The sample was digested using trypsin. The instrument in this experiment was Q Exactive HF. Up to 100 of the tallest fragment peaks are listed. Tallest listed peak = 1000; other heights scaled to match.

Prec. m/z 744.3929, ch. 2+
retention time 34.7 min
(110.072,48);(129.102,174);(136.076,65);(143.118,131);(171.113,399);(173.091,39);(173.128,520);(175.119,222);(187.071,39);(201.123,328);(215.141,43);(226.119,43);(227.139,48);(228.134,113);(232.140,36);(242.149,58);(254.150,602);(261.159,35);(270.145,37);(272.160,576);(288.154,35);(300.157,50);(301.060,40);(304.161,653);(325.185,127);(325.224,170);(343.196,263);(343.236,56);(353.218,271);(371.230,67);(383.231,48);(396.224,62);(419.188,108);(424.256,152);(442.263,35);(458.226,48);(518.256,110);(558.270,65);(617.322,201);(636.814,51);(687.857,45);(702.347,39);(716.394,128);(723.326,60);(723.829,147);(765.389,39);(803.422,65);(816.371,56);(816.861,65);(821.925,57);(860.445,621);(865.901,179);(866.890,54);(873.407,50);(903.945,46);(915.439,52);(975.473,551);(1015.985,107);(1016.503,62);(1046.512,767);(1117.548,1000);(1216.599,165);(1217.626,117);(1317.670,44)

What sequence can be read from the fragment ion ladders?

Neutral mass 1486.771 Da (precursor m/z 744.3929, 2+).

The y-ion series, read from the C-terminus, with a start of 19.018 (water plus a proton):
y1 175.119: +156.101 = R
y2 304.161: +129.042 = E
y3 419.188: +115.027 = D
y4 518.256: +99.068 = V
y5 617.322: +99.066 = V
y6 716.394: +99.072 = V
y7 803.422: +87.028 = S
y8 860.445: +57.023 = G
y9 975.473: +115.028 = D
y10 1046.512: +71.039 = A
y11 1117.548: +71.036 = A
y13 1317.670: +200.122 = a gap that fits L/I + S, or T + V (order open)
From the last y ion to the intact peptide (MH+): 170.11 = a gap that fits A + V, or G + L/I (order open)

b series, reading in from the N-terminus, initial value a proton (1.007):
b2 171.113: +170.106 = a gap that fits A + V, or G + L/I (order open)
b3 272.160: +101.047 = T
b4 371.230: +99.070 = V
b5 442.263: +71.033 = A

These singly charged ions give only part of the sequence: [170.106]TVAADGSVVVDER.

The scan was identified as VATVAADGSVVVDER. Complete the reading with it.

VA weighs 170.106, for the gap of 170.106.
Total: 1486.763 Da calculated, 1486.771 Da from the precursor.

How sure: fairly confident, 90%
Annotated peaks: y1 +R = 175.119, y2 +E = 304.161, y3 +D = 419.188, y4 +V = 518.256, y5 +V = 617.322, y6 +V = 716.394, y7 +S = 803.422, y8 +G = 860.445, y9 +D = 975.473, y10 +A = 1046.512, y11 +A = 1117.548, y13 +TV = 1317.670, b2 +VA = 171.113, b3 +T = 272.160, b4 +V = 371.230, b5 +A = 442.263, b3-H2O = 254.150, b4-H2O = 353.218, b5-H2O = 424.256, a2 = 143.118, a4 = 343.236, int. AT = 173.091, int. TV-CO = 173.128, int. AD = 187.071, int. TV = 201.123, int. VAA = 242.149, int. ATVA = 343.196